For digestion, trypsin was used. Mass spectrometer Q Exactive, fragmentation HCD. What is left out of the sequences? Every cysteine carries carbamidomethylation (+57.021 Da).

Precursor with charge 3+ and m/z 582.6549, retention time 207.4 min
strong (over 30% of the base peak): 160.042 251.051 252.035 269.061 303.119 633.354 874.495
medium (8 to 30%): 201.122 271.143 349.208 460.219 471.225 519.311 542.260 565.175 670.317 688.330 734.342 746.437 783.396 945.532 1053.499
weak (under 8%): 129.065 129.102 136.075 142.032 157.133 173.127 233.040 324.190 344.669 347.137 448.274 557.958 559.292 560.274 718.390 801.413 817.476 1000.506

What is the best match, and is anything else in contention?
EVLM(ox)AQIAGAINAVTTK
Assignment confidence: confident, 99%
Next best: -

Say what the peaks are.
| m/z | ion |
|---|---|
| 129.102 | y1-H2O |
| 201.122 | a2 |
| 324.190 | b3-H2O |
| 347.137 | int. M(ox)AQ |
| 349.208 | y3 |
| 448.274 | y4 |
| 460.219 | int. LM(ox)AQ |
| 471.225 | b4-H2O |
| 519.311 | y5 |
| 542.260 | b5-H2O |
| 560.274 | b5 |
| 633.354 | y6 |
| 670.317 | b6-H2O |
| 688.330 | b6 |
| 746.437 | y7 |
| 783.396 | b7-H2O |
| 801.413 | b7 |
| 817.476 | y8 |
| 874.495 | y9 |
| 945.532 | y10 |
| 1000.506 | b10 |

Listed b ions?
b5, b6, b7 and b10.

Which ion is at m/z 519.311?
The signal at m/z 519.311 corresponds to y5, namely the last 5 residues (AVTTK), charge 1+.

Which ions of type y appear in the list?
y3, y4, y5, y6, y7, y8, y9 and y10.

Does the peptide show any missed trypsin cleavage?
It has none.